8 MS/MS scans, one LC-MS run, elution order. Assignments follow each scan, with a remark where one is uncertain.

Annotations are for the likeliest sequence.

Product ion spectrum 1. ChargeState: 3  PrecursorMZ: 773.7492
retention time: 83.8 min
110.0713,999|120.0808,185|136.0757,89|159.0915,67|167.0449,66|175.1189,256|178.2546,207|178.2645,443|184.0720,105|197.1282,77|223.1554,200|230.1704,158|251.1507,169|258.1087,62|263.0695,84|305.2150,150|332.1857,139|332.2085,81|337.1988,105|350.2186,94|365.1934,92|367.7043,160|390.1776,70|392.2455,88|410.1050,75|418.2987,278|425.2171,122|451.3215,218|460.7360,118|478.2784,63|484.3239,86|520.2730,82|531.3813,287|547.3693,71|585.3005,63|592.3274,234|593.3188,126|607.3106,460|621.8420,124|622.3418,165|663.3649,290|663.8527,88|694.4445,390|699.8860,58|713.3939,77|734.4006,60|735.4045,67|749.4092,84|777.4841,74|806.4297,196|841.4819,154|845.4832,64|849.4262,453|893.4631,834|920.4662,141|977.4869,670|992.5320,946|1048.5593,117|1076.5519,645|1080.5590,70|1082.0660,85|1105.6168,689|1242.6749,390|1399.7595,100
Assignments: y1 +R at 175.12 | y5 at 749.41 | y6 +G at 806.43 | y7 +S at 893.46 | y8 +V at 992.53 | y9 +L at 1105.62 | y10 +H at 1242.67 | y10++ at 621.84 | y12++ +GV at 699.89 | y13++ +A at 735.40 | b1 +[TMTpro]-S at 392.25 | b3 +AE at 592.33 | b4 +A at 663.36 | b5 +A at 734.40 | b6 +D at 849.43 | b7 +A at 920.47 | b8 +G at 977.49 | b9 +V at 1076.55 | b10++ +H at 607.31 | b11++ +L at 663.85 | b12++ +V at 713.39 | a9 at 1048.56 | int HL-CO at 223.16 | int HL at 251.15 | int AAD at 258.11 | int VHL at 350.22 | int AGVH at 365.19 | immonium H at 110.07 | immonium F at 120.08 | immonium W at 159.09 | intact tag at 305.22 | y10++ iso1 at 622.34
Rank 1: [TMTpro]-SAEAADAGVHLVSGWQIFR with an M+1 precursor [99%]
Modified residues: a TMTpro tag on the N-terminus
Chemical formula: C98[13C]7H161N27[15N]2O30
Protein: D-aspartate oxidase (Ddo, Q922Z0)
Organism: Mus musculus

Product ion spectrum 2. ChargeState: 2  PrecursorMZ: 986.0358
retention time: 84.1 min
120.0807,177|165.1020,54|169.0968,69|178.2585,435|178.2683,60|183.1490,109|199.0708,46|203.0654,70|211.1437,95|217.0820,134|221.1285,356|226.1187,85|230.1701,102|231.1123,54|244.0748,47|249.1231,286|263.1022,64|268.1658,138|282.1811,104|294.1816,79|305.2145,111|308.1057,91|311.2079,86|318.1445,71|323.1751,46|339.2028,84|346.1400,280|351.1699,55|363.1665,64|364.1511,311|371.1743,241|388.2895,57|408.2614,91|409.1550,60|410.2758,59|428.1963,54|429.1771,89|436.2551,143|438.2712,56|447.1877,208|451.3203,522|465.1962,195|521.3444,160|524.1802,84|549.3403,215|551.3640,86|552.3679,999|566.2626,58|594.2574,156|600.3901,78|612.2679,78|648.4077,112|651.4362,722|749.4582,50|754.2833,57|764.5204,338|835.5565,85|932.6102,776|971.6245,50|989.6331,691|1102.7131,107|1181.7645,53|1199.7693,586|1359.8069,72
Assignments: y1 +K[TMTpro] at 451.32 | y2 +T at 552.37 | y3 +V at 651.44 | y4 +L at 764.52 | y5 +A at 835.56 | y6 +P at 932.61 | y7 +G at 989.63 | y8 +L at 1102.71 | y9 +P at 1199.77 | y9++ at 600.39 | y10 +C[Carbamidomethyl] at 1359.81 | b2 +TF at 249.12 | b3 +D at 364.15 | b4 +T at 465.20 | b5 +F at 612.27 | y7-H2O at 971.62 | y9-H2O at 1181.76 | b2-H2O at 231.11 | b3-H2O at 346.14 | b4-H2O at 447.19 | b5-H2O at 594.26 | b6-H2O at 754.28 | a2 at 221.13 | int PA at 169.10 | int PL-CO at 183.15 | int DT-H2O at 199.07 | int PL at 211.14 | int DT at 217.08 | int GPA at 226.12 | int FD at 263.10 | int PLG at 268.17 | int PAL at 282.18 | int FC[Carbamidomethyl] at 308.11 | int LGPA at 339.20 | int C[Carbamidomethyl]PL at 371.17 | int TFC[Carbamidomethyl] at 409.16 | int C[Carbamidomethyl]PLG at 428.20 | int PLGPA at 436.26 | int DTFC[Carbamidomethyl] at 524.18 | int PLGPAL at 549.34 | immonium F at 120.08 | intact tag at 305.21
Rank 1: TFDTFC[Carbamidomethyl]PLGPALVTK[TMTpro] [99%]
Modified residues: carbamidomethylation on C6 and a TMTpro tag on K15
Chemical formula: C85[13C]7H144N18[15N]2O25S
Precursor error: +3.2 ppm
Protein: Oxaloacetate tautomerase Fahd2a, mitochondrial (Fahd2a, Q3TC72)
Organism: Mus musculus

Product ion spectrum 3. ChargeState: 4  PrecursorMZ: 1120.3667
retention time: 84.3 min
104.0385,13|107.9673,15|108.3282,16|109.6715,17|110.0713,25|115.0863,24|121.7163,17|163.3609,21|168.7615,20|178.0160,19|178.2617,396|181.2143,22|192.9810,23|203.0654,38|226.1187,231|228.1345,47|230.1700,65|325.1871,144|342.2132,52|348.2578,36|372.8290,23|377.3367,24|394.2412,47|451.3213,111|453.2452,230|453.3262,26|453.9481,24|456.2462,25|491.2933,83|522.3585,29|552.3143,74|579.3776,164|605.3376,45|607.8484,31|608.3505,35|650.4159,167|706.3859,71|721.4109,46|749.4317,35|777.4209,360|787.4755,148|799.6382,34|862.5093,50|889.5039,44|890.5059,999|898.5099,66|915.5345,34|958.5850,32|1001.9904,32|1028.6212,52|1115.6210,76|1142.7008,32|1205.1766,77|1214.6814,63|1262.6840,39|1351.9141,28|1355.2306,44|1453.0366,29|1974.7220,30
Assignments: y1 +K[TMTpro] at 451.32 | y2 +A at 522.36 | y3 +G at 579.38 | y4 +A at 650.42 | y5 +H at 787.48 | y5++ at 394.24 | y6 +Q at 915.53 | y7 +I at 1028.62 | y12++ at 958.59 | y17++ at 1205.18 | y18++ +D at 1262.68 | y20++ +GQ at 1355.23 | b1 +[TMTpro]-W at 491.29 | b2 +N at 605.34 | b3 +T at 706.39 | b4 +A at 777.42 | b5 +L at 890.51 | b7 +PQ at 1115.62 | b8 +V at 1214.68 | y6-NH3 at 898.51 | a4 at 749.43 | a5 at 862.51 | int PQ at 226.12 | int QV at 228.13 | int PQV at 325.19 | int PQVQ at 453.25 | int QVVE at 456.25 | int PQVQV at 552.31 | immonium H at 110.07
Rank 1: [TMTpro]-WNTALPQVQVVEVGQDGGTYDK[TMTpro]DNLLIQHAGAK[TMTpro] with an M+1 precursor [99%]
Modified residues: a TMTpro tag on the N-terminus, a TMTpro tag on K22 and a TMTpro tag on K33
Chemical formula: C181[13C]21H321N47[15N]6O60
Protein: Rho guanine nucleotide exchange factor 10-like protein (Arhgef10l, A2AWP8)
Organism: Mus musculus

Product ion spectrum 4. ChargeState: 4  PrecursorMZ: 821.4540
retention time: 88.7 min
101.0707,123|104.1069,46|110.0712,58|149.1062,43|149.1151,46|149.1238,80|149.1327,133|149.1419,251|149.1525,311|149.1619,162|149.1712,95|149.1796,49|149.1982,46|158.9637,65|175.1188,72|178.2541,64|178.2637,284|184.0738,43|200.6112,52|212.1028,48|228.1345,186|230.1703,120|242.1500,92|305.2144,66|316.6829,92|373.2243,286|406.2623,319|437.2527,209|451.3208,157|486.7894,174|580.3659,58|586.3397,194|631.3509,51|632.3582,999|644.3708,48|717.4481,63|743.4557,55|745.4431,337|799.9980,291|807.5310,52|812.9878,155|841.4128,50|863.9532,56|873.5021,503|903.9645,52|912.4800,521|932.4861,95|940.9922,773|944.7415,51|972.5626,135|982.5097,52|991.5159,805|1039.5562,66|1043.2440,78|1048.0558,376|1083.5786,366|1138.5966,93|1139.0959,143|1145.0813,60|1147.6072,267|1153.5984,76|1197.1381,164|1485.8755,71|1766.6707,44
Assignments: y1 +R at 175.12 | y15++ at 863.95 | b1 +[TMTpro]-T at 406.26 | b3 +PE at 632.36 | b4 +I at 745.44 | b5 +Q at 873.50 | b6 +V at 972.56 | y7-NH3 at 841.41 | a4 at 717.45 | immonium Q at 101.07 | intact tag at 305.21
Rank 1: [TMTpro]-TPEIQVQALTGP[Oxidation]NQGITEILMNRPNAR with an M+1 precursor [70%]; [TMTpro]-TPEIQVQALTGPNQGITEILM[Oxidation]NRPNAR with an M+1 precursor [20%]
These differ only in where the modification sits.
Protein: Enoyl-CoA hydratase domain-containing protein 2, mitochondrial (Echdc2, Q3TLP5)
Organism: Mus musculus

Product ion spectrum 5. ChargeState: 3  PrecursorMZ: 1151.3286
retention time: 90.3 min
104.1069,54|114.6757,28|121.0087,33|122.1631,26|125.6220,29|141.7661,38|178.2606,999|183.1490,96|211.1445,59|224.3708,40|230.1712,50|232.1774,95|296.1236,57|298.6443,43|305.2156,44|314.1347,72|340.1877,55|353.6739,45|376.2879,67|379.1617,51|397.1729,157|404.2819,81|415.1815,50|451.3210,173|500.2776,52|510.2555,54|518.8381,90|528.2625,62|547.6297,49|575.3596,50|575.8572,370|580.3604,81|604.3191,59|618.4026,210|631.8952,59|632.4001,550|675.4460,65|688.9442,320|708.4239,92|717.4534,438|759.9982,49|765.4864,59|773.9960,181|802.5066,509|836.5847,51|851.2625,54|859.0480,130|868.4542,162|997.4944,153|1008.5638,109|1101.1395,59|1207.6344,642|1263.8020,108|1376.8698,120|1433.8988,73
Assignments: y1 +K[TMTpro] at 451.32 | y2 +E at 580.36 | y3 +Q at 708.42 | y4 +C[Carbamidomethyl] at 868.45 | y5 +E at 997.49 | y7 +PI at 1207.63 | y7++ at 604.32 | b1 +[TMTpro]-V at 404.28 | b2 +K[TMTpro] at 836.58 | b4++ +AE at 518.84 | b5++ +N at 575.86 | b6 +I at 1263.80 | b6++ at 632.40 | b7 +I at 1376.87 | b7++ at 688.94 | b8 +G at 1433.90 | b8++ at 717.45 | b9++ +L at 774.00 | b10++ +G at 802.51 | b11++ +L at 859.05 | b9-NH3++ at 765.49 | a1 at 376.29 | int LP-CO at 183.15 | int LP at 211.14 | int PDT-H2O at 296.12 | int PDT at 314.13 | int PIE at 340.19 | int PDTT at 415.18 | intact tag at 305.22
Rank 1: [TMTpro]-VK[TMTpro]AENIIGLGLPDTTIPIEC[Carbamidomethyl]QEK[TMTpro] with an M+1 precursor [99%]
Modified residues: a TMTpro tag on the N-terminus, a TMTpro tag on K2, carbamidomethylation on C20 and a TMTpro tag on K23
Chemical formula: C135[13C]21H263N31[15N]6O46S
Protein: Titin (Ttn, A2ASS6)
Organism: Mus musculus

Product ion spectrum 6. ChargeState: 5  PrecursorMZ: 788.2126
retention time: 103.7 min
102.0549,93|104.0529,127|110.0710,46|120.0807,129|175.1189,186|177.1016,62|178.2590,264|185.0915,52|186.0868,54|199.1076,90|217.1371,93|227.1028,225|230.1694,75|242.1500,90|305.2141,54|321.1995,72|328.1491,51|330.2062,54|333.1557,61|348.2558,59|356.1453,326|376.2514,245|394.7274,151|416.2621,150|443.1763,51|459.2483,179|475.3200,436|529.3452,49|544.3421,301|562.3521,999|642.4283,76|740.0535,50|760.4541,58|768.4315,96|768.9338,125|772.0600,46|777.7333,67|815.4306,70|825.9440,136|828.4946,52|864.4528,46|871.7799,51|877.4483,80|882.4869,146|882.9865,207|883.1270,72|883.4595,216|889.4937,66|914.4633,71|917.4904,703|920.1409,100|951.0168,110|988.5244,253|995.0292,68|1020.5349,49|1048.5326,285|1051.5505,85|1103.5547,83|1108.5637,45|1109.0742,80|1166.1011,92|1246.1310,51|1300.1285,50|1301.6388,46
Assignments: y1 +R at 175.12 | y3 +LQ at 416.26 | y4 +I at 529.35 | y5 +L at 642.43 | y7 +GE at 828.49 | y8 +C[Carbamidomethyl] at 988.52 | y9 +D at 1103.55 | y10++ +K[TMTpro] at 768.43 | y11++ +D at 825.94 | y12++ +L at 882.49 | y13++ +H at 951.02 | y15++ +NS at 1051.55 | y20+++ at 883.13 | b1 +[TMTpro]-A at 376.25 | b2 +V at 475.32 | b3 +S at 562.35 | b6 +PEE at 917.49 | b7 +M at 1048.53 | b3-H2O at 544.34 | a1 at 348.26 | a6 at 889.49 | a7 at 1020.53 | int SP at 185.09 | int QG at 186.09 | int PE-CO at 199.11 | int PE at 227.10 | int LQ at 242.15 | int QGF at 333.16 | int PEE at 356.15 | int SPEE at 443.18 | immonium E at 102.05 | immonium M at 104.05 | immonium H at 110.07 | immonium F at 120.08 | intact tag at 305.21 | y10++ iso1 at 768.93 | y12++ iso1 at 882.99 | y20+++ iso1 at 883.46
Rank 1: [TMTpro]-AVSPEEMLQGFLNNNSHLDK[TMTpro]DC[Carbamidomethyl]GELILQR with an M+1 precursor [85%]; [TMTpro]-AVSPEEMLQGFLNN[Deamidated]NSHLDK[TMTpro]DC[Carbamidomethyl]GELILQR [10%]; [TMTpro]-AVSPEEMLQGFLN[Deamidated]NNSHLDK[TMTpro]DC[Carbamidomethyl]GELILQR [5%]
A deamidated peptide is hard to tell from a heavier isotope of the unmodified one.
Modified residues: a TMTpro tag on the N-terminus, a TMTpro tag on K20 and carbamidomethylation on C22
Chemical formula: C157[13C]14H277N43[15N]4O54S2
Protein: Serine hydrolase-like protein (Serhl, Q9EPB5)
Organism: Mus musculus

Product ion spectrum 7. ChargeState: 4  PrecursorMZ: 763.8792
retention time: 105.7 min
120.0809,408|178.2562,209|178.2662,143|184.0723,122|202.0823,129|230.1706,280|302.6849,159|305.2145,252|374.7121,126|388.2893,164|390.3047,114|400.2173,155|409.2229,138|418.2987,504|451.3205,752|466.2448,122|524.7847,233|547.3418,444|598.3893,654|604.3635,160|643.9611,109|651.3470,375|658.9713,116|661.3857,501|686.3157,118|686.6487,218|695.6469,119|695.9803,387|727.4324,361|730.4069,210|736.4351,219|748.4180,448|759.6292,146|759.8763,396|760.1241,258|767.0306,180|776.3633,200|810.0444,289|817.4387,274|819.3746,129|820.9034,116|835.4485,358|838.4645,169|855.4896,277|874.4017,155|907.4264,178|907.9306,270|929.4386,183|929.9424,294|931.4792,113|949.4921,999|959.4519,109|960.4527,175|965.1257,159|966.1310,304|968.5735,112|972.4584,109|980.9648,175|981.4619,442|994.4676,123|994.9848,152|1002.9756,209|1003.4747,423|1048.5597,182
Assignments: y1 +K[TMTpro] at 451.32 | y2 +F at 598.39 | y3 +E at 727.43 | y4 +Q at 855.49 | y5 +I at 968.57 | y12++ at 929.44 | y13++ +F at 1002.98 | b1 +[TMTpro]-I at 418.30 | b2 +E at 547.34 | b3 +G at 604.36 | b4 +G at 661.39 | b5 +S at 748.42 | b6 +S at 835.45 | b7 +N at 949.49 | b8 +V at 1048.56 | y4-NH3 at 838.46 | y13-NH3++ at 994.47 | b5-H2O at 730.41 | b6-H2O at 817.44 | b7-H2O at 931.48 | a1 at 390.30 | precursor-NH3++++ at 759.63 | int SN-H2O at 184.07 | int SN at 202.08 | immonium F at 120.08 | intact tag at 305.21 | precursor-NH3++++ iso1 at 759.88 | precursor-NH3++++ iso2 at 760.12 | y12++ iso1 at 929.94 | y13++ iso1 at 1003.47
Rank 1: [TMTpro]-IEGGSSNVFSMFEQTQIQEFK[TMTpro] with a calcium ion in place of two protons (+37.947 Da) (unlocalised) [90%]

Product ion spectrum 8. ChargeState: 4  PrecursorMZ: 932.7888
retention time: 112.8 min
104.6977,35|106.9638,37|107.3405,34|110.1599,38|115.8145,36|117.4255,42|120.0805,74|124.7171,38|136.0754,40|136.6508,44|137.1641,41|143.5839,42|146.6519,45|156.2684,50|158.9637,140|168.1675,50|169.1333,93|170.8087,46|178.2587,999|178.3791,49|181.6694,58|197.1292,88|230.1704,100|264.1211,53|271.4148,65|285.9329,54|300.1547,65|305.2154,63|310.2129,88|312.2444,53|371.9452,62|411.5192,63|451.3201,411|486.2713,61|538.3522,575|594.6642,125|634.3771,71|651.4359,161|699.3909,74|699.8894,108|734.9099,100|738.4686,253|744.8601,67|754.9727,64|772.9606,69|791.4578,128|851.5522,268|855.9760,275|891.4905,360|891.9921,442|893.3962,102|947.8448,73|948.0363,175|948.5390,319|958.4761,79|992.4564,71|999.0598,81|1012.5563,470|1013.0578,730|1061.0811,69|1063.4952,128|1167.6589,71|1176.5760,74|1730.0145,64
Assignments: y1 +K[TMTpro] at 451.32 | y2 +S at 538.35 | y3 +I at 651.44 | y4 +S at 738.47 | y5 +L at 851.55 | b3 +[TMTpro]-LTD at 634.38 | b7++ at 699.39 | b8++ +A at 734.91 | b9++ +L at 791.46 | b10++ +E at 855.98 | b11++ +A at 891.49 | b12++ +L at 948.04 | b13++ +E at 1012.56 | b14++ +P at 1061.08 | int DAL at 300.15 | int PVL at 310.21 | intact tag at 305.22 | b7++ iso1 at 699.89 | b11++ iso1 at 891.99 | b12++ iso1 at 948.54 | b13++ iso1 at 1013.06
Rank 1: [TMTpro]-LTDK[TMTpro]SEDALEALEPVLTSQNILSISK[TMTpro] with an M+1 precursor [95%]
Modified residues: a TMTpro tag on the N-terminus, a TMTpro tag on K4 and a TMTpro tag on K26
Chemical formula: C146[13C]21H283N33[15N]6O54
Protein: Neuroblastoma amplified sequence (Nbas, E9Q411)
Organism: Mus musculus

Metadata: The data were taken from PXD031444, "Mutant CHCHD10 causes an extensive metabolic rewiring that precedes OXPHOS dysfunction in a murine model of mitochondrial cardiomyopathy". Taxon: Mus musculus. Sample conditions: material: heart. Protein digestion was performed with trypsin. Fragmentation by HCD; spectra measured on Orbitrap Fusion Lumos.